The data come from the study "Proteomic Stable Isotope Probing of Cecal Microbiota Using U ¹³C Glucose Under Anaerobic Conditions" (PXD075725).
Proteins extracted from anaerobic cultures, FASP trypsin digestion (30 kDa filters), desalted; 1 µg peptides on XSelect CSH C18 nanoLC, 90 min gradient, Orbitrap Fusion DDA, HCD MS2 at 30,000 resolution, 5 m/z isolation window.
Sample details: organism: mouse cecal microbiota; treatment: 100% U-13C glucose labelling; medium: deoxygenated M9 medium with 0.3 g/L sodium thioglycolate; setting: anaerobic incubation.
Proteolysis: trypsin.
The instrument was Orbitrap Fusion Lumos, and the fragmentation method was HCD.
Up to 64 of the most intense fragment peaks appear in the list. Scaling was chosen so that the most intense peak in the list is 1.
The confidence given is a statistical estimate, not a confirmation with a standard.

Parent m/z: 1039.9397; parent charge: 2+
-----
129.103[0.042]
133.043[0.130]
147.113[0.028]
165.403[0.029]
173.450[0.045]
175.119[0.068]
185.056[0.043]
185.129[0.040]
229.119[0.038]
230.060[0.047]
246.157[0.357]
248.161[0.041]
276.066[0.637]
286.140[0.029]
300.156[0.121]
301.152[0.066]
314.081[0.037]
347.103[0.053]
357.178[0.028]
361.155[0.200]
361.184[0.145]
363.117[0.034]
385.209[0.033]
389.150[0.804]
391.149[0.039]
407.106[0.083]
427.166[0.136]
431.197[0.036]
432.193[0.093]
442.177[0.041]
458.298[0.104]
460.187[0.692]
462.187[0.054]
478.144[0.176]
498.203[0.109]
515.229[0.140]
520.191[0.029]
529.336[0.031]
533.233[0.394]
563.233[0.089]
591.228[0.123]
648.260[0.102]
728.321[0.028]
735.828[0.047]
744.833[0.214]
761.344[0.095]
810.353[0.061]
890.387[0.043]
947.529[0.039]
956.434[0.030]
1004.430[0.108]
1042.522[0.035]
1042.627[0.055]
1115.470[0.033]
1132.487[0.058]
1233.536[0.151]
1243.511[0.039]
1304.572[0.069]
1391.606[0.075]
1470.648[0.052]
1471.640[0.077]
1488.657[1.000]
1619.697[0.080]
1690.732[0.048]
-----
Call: C(+57.02)DIAMPSATQNELDGDDAR [tentative] / C(+57.02)DIAMPSATQNEIDGDDAR [tentative]
Measured neutral mass: 2077.865 Da
Assignments, taking the likeliest candidate: y1+ at 175.12 | y2+ at 246.16 | y3+ at 361.18 | y5+ at 533.23 | y6+ at 648.26 | y7+ at 761.34 | y8+ at 890.39 | y9+ at 1004.43 | y10+ at 1132.49 | y11+ at 1233.54 | y12+ at 1304.57 | y13+ at 1391.61 | y14+ at 1488.66 | y14++ at 744.83 | y15+ at 1619.70 | y15++ at 810.35 | y16+ at 1690.73 | b2+ at 276.07 | b3+ at 389.15 | b4+ at 460.19 | b5+ at 591.23 | y10-NH3+ at 1115.47 | y14-H2O+ at 1470.65 | y14-NH3+ at 1471.64 | y14-H2O++ at 735.83 | b4-H2O+ at 442.18 | a1+ at 133.04 | a3+ at 361.16 | a4+ at 432.19 | a5+ at 563.23 | internal IA at 185.13 | internal DI at 229.12 | internal LDG at 286.14 | internal DIA at 300.16 | internal ATQ at 301.15 | internal NEL at 357.18 | internal DIAM at 431.20